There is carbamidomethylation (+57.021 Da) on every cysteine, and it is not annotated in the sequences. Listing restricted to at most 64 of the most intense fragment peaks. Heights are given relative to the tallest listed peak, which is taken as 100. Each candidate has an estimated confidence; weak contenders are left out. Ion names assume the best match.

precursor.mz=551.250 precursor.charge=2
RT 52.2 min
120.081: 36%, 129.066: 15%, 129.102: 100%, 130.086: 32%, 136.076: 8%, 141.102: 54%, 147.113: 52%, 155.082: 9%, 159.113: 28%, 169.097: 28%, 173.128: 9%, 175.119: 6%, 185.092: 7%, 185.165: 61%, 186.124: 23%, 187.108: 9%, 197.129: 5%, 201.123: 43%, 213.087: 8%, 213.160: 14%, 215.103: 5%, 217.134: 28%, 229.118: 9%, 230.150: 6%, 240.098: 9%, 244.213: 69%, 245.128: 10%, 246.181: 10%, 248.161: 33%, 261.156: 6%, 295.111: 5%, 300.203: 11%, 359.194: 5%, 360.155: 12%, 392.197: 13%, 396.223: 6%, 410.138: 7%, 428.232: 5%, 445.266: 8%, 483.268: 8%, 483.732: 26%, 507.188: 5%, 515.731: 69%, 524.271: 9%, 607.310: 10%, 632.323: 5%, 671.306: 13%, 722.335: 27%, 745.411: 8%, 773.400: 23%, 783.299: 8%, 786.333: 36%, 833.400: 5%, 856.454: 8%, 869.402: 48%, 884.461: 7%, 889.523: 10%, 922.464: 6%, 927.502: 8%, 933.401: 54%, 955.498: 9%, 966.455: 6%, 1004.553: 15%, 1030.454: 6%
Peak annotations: 147.113 y1 +K | 248.161 y2 +T | 524.271 y4 +FE | 671.306 y5 +M(ox) | 786.333 y6 +D | 933.401 y7 +F | 1030.454 y8 +P | 515.731 y8²⁺ | 169.097 b2 +AP | 129.102 y1-H2O | 130.086 y1-NH3 | 230.150 y2-H2O | 359.194 y3-H2O | 607.310 y5-CH4SO | 722.335 y6-CH4SO | 869.402 y7-CH4SO | 966.455 y8-CH4SO | 483.732 y8-CH4SO²⁺ | 141.102 a2 | 360.155 internal PFD | 410.138 internal FDM(ox) | 507.188 internal PFDM(ox) | 783.299 internal PFDM(ox)FE | 120.081 Imm-F
Suggested sequence: APFDM(ox)FETK - 99%
PTMs: oxidation on M5
Elemental formula: C50H72N10O16S
Monoisotopic mass: 1100.4848 Da
Bond coverage: 7 of 8
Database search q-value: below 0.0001

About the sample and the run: The sample originates from Entamoeba histolytica HM-1:IMSS. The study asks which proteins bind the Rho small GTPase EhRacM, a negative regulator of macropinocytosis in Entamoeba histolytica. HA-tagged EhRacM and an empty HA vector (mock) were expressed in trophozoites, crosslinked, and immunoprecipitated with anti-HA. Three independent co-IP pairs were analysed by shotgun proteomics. The sample: strain: HM-1:IMSS; material: trophozoites; genotype: HA-EhRacM overexpression; treatment: DSP crosslinking; medium: BIS medium; extract: anti-HA co-immunoprecipitation eluate. Digestion was done with trypsin. Analysis was carried out on Orbitrap Fusion Lumos.